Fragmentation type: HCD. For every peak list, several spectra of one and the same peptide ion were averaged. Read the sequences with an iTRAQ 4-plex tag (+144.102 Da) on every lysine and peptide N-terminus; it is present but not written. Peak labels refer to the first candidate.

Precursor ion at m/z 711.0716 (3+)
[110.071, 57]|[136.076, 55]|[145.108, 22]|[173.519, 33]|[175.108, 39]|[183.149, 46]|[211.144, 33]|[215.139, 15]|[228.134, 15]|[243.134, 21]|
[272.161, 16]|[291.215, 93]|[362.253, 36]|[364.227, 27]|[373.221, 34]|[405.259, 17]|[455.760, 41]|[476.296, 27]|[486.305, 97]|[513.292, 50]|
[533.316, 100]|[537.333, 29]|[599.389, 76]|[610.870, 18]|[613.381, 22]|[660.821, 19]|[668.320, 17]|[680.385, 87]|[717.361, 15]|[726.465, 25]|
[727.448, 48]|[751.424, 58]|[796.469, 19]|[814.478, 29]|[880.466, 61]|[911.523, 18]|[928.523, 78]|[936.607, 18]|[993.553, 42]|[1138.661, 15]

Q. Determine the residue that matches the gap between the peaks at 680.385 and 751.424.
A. Delta = 71.039; match: alanine (A) (residue mass 71.037).

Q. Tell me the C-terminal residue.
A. It is lysine (K).

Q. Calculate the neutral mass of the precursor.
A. Taking the proton mass 1.00728 off the m/z and then multiplying by 3 gives 2130.193 Da.

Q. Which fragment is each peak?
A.
291.22  y1
362.25  y2
476.30  y3
533.32  y4
680.39  y5
751.42  y6
880.47  y7
993.55  y8
373.22  b2
486.31  b3
599.39  b4
727.45  b5
814.48  b6
928.52  b7
1138.66  b9
796.47  b6-H2O
183.15  internal-PL-CO
211.14  internal-PL
215.14  internal-LE-CO
243.13  internal-LE
145.11  cleaved tag

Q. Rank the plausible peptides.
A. DIILQSNPLLEAFGNAK, probability 99%

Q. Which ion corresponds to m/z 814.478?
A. Assignment for m/z 814.478: b6, i.e. the first 6 residues (DIILQS), charge 1+.

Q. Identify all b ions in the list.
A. b2, b3, b4, b5, b6, b7 and b9.